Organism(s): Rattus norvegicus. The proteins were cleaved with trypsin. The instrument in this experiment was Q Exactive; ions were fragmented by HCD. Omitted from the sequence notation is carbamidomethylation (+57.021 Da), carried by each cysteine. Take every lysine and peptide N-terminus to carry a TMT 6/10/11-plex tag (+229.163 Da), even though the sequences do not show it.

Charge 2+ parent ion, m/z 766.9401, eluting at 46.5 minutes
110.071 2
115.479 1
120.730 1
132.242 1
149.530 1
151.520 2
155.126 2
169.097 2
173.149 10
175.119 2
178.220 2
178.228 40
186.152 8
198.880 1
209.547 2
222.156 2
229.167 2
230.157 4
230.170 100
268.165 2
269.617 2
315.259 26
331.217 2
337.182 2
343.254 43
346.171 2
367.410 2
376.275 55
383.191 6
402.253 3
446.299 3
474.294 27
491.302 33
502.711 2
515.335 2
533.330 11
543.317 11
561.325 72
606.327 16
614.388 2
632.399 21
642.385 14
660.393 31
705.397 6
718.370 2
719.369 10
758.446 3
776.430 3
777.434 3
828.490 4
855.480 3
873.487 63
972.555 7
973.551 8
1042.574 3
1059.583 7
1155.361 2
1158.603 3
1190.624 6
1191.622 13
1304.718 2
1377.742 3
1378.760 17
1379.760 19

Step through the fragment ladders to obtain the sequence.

Charge 2+ and m/z 766.9401 put the neutral mass of the precursor at 1531.866 Da.

We read the y series from the C-terminus, starting from water plus a proton (19.018):
y1 376.275: +357.257 = K(+229.16)
y2 491.302: +115.027 = D
y3 606.327: +115.025 = D
y4 705.397: +99.070 = V
y5 776.430: +71.033 = A
y6 873.487: +97.057 = P
y7 972.555: +99.068 = V
y8 1059.583: +87.028 = S
y9 1190.624: +131.041 = M
Remaining mass between the last y ion and MH+: 342.25 = L/I with the terminal +229.16

b series, read from the N-terminus, starting from a proton (1.007):
b1 343.254: +342.247 = L/I with the terminal +229.16
b2 474.294: +131.040 = M
b3 561.325: +87.031 = S
b4 660.393: +99.068 = V
b6 828.490: +168.097 = a gap that could be A + P
b8 1042.574: +214.084 = a gap that could be D + V
Last b -> MH+ - H2O (whole peptide): 472.29 = a gap that could be D + K(+229.16)

The matching peptide is IMSVPAVDDK; 1531.869 Da is its calculated mass. Caveat: nothing in these steps tells L from I.

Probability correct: 99%
Peak assignments: 169.097 is int PA; 230.170 is whole tag; 268.165 is int VPA; 315.259 is a1+; 343.254 is b1+; 376.275 is y1+; 383.191 is int PAVD; 446.299 is a2+; 474.294 is b2+; 491.302 is y2+; 533.330 is a3+; 543.317 is b3-H2O+; 561.325 is b3+; 606.327 is y3+; 632.399 is a4+; 642.385 is b4-H2O+; 660.393 is b4+; 705.397 is y4+; 776.430 is y5+; 828.490 is b6+; 855.480 is y6-H2O+; 873.487 is y6+; 972.555 is y7+; 973.551 is y7+ iso1; 1042.574 is b8+; 1059.583 is y8+; 1190.624 is y9+